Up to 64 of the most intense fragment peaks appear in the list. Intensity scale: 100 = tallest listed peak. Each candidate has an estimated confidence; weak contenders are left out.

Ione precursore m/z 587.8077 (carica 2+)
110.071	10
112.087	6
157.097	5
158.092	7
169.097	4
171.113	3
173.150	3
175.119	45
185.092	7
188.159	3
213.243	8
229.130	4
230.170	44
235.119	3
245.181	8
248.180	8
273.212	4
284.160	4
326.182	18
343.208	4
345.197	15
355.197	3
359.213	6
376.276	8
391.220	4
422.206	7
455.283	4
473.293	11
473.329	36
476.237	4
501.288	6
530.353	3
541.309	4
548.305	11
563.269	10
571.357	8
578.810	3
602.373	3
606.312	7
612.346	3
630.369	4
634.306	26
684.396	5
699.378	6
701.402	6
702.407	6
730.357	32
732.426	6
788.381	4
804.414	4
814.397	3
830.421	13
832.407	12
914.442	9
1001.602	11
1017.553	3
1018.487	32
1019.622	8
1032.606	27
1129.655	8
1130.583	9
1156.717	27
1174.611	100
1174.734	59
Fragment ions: {"175.119": "y1 +R", "343.208": "y3 +PA", "541.309": "y5 +PT", "612.346": "y6 +A", "699.378": "y7 +S", "830.421": "y8 +M", "345.197": "b1 +(tmt)-D", "476.237": "b2 +M", "563.269": "b3 +S", "634.306": "b4 +A", "832.407": "b6 +PT", "158.092": "y1-NH3", "229.130": "y2-NH3", "326.182": "y3-NH3", "814.397": "b6-H2O", "606.312": "a4", "804.414": "a6", "1174.611": "p", "112.087": "Imm-R-NH3", "230.170": "tag ion"}
Suggested sequence: (tmt)-DMSAPTPAR, near certain
Elemental formula: C46[13C]4H84N13[15N]O16S
Calculated monoisotopic mass: 1173.6015 Da
Precursor error: -0.6 ppm
Cleavages seen: 6 of 8
Protein's organism: Homo sapiens
Observed mass: 1173.601 Da
Order not shown by the fragments: P5-T6, P7-A8

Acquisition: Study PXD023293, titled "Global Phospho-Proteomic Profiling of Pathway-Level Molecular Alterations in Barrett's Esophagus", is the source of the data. The sample under study is from Homo sapiens. Experimental condition: material: esophageal biopsy; multiplexed: Barrett's esophagus, paired adjacent normal and non-Barrett's control biopsies. Cleaved with trypsin. Run on Q Exactive HF-X. Fragment m/z values are singly charged equivalents where a charge could be assigned, and as recorded otherwise.